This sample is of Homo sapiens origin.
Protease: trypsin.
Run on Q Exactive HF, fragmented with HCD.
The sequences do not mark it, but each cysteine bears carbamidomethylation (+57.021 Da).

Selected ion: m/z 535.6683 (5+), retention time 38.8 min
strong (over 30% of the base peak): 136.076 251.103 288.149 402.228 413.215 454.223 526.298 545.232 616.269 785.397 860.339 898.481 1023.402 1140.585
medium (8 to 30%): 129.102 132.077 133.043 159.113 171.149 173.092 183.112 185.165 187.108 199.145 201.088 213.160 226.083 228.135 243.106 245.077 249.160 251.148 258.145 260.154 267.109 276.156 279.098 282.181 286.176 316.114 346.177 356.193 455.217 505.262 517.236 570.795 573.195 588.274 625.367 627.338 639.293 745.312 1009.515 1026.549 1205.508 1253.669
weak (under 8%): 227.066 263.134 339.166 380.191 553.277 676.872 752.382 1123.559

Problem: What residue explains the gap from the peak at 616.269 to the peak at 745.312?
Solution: Subtraction gives 129.043, which matches the residue mass of glutamate (E) (129.043).

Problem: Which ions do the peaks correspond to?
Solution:
y1-H2O: 129.102
imm. C(cam): 133.043
imm. Y: 136.076
internal SV-CO: 159.113
internal VV-CO: 171.149
internal AE-CO: 173.092
internal VL-CO: 185.165
internal SV: 187.108
internal VV: 199.145
internal AE: 201.088
internal VL: 213.160
internal ED-H2O: 227.066
internal LN: 228.135
internal NQ: 243.106
internal ED: 245.077
internal DY-CO: 251.103
internal LH: 251.148
y2-H2O: 258.145
a2: 260.154
internal HE: 267.109
y2: 276.156
internal DY: 279.098
internal SVV: 286.176
b2: 288.149
internal AED: 316.114
internal LNQ: 356.193
internal LHE: 380.191
y3: 413.215
y8-NH3^2: 505.262
a4: 517.236
y4: 526.298
b4: 545.232
y9^2: 570.795
internal PCAED: 573.195
a5: 588.274
b5: 616.269
y5: 625.367
y10^2: 627.338
y11^2: 676.872
b6: 745.312
y6: 785.397
b7: 860.339
y7: 898.481
y8-NH3: 1009.515
b8: 1023.402
y8: 1026.549
y9-NH3: 1123.559
y9: 1140.585
b10-H2O: 1205.508
y10: 1253.669

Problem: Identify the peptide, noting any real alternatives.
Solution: RMPCAEDYLSVVLNQLCVLHEK
Posterior probability: 0.99

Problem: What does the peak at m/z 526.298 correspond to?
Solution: You are looking at y4 at m/z 526.298, which corresponds to the last 4 residues (LHEK), charge 1+.

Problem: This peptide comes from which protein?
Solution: Albumin (ALB, P02768), residues 469 to 490.

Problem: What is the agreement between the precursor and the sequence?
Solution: With a calculated m/z of 535.6688, the error comes to -1.0 ppm.

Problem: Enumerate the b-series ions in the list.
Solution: b2, b4, b5, b6, b7 and b8.